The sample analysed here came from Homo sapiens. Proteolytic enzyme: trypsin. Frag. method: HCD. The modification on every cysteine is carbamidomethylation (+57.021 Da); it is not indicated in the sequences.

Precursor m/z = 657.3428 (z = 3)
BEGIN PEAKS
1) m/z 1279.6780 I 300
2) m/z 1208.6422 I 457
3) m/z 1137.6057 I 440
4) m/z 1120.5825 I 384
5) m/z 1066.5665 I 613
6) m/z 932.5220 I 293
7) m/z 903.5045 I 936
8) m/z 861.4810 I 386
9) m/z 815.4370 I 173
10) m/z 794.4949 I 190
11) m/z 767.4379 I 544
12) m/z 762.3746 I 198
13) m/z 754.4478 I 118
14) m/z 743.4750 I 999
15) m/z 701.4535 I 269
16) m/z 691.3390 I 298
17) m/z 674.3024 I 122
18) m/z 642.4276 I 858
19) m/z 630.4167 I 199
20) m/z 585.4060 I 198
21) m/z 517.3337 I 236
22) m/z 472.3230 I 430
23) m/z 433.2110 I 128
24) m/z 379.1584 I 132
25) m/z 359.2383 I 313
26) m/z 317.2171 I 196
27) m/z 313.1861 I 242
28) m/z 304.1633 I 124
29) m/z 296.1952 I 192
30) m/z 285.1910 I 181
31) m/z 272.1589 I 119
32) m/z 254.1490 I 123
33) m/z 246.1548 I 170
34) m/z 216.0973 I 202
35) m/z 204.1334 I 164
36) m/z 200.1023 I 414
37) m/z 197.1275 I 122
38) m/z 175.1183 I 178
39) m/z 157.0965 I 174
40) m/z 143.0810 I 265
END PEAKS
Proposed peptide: (+43.01)-VGLTNYAAAYCTGLLLAR
How sure: very high
Mods: carbamylation on the N-terminus
Monoisotopic mass: 1969.0091 Da
Matched intensity: 70%
Bond coverage: 15 of 17
Observed mass: 1969.007 Da
Order not shown by the fragments: T4-Y6
Interpreted peaks: y7 (743.4750), y8 (903.5045), y6 (642.4276), y9 (1066.5665), y11 (1208.6422), y10 (1137.6057), y4 (472.3230), b2 (200.1023), y10-NH3 (1120.5825), y3 (359.2383), y12 (1279.6780), b6 (691.3390), b1 (143.0810), b3 (313.1861), internal-TN (216.0973), b7 (762.3746), y5 (585.4060), a3 (285.1910), y1 (175.1183), y2 (246.1548), internal-TNY (379.1584), internal-GLT-H2O (254.1490), internal-GLT (272.1589)